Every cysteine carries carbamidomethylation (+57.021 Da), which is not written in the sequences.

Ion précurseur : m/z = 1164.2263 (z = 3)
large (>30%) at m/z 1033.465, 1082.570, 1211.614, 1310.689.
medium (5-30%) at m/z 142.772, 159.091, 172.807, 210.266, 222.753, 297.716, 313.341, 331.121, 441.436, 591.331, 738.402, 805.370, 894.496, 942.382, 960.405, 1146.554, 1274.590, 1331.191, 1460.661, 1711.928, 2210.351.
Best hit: VYN(+0.98)SRDPAEIQWGASGADYVVESTGVFTTIEK, tentative, 55%; or VYNSR(+0.98)DPAEIQWGASGADYVVESTGVFTTIEK, doubtful, 25%; or anything else, doubtful, 20%
Measured neutral mass: 3489.657 Da
Peaks accounted for, taking the likeliest candidate:
591.331 y5
738.402 y6
894.496 y8
1082.570 y10
1211.614 y11
1310.689 y12
1033.465 b9
1146.554 b10
1274.590 b11
1460.661 b12
331.121 int SGAD
159.091 immonium W

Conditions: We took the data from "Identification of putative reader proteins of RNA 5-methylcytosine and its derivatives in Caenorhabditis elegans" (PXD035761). This one is from Caenorhabditis elegans. Recorded for this sample: material: whole worm lysate, RNA bait pulldown; time: gravid adult; medium: NGM plates with E. coli HB101. Protease: trypsin. The measurements were made on Q Exactive. The peak lists were processed by MaxQuant, which moves fragments of known charge to their 1+ m/z.